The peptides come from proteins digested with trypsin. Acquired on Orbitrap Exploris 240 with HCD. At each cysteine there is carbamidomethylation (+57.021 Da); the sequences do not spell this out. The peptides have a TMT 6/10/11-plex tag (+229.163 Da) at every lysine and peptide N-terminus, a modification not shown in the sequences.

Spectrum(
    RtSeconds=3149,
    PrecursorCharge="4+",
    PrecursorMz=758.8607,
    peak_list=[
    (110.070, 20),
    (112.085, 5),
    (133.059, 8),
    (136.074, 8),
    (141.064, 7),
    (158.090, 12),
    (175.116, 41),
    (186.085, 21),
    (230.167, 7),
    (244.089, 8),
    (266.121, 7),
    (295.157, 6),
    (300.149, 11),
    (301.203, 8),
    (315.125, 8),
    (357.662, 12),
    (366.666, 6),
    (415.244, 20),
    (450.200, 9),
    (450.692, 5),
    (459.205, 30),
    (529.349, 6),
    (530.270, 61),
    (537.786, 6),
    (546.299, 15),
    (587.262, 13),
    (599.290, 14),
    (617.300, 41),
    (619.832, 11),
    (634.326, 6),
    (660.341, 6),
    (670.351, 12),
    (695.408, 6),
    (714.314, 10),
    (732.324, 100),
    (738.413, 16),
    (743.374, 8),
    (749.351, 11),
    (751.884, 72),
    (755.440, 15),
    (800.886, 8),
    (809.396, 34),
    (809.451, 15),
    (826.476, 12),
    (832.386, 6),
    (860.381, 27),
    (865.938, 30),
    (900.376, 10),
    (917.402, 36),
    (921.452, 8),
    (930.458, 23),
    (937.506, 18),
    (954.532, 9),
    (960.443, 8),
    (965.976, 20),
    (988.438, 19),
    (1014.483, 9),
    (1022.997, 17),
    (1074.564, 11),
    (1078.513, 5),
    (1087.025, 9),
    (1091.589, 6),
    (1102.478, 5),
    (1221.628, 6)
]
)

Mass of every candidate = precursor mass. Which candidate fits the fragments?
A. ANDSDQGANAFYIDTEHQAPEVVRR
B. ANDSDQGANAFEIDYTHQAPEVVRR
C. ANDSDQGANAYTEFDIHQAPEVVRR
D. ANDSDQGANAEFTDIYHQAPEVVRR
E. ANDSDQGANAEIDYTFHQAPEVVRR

E. b and y ions with a match: 20 for A, 20 for B, 20 for C, 21 for D and 24 for E.

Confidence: 99%
Fragment ions: y1 (175.116), y4 (529.349), y6 (755.440), y7 (826.476), y8 (954.532), y9 (1091.589), y9²⁺ (546.299), y10²⁺ (619.832), y11²⁺ (670.351), y12²⁺ (751.884), y13²⁺ (809.396), y14²⁺ (865.938), y15²⁺ (930.458), y16²⁺ (965.976), y17²⁺ (1022.997), y19²⁺ (1087.025), b1 (301.203), b2 (415.244), b3 (530.270), b4 (617.300), b5 (732.324), b6 (860.381), b7 (917.402), b8 (988.438), b9 (1102.478), y1-NH3 (158.090), y6-NH3 (738.413), y7-NH3 (809.451), y8-NH3 (937.506), y9-NH3 (1074.564), y9-NH3²⁺ (537.786), y10-NH3 (1221.628), y12-NH3²⁺ (743.374), y13-NH3²⁺ (800.886), y15-H2O²⁺ (921.452), y17-NH3²⁺ (1014.483), y19-NH3²⁺ (1078.513), b4-H2O (599.290), b5-H2O (714.314), b7-NH3 (900.376), a6 (832.386), a8 (960.443), int(QG) (186.085), int(DQ) (244.089), int(HQ) (266.121), int(NAE) (315.125), imm(H) (110.070), imm(R-NH3) (112.085), imm(Y) (136.074), intact tag (230.167)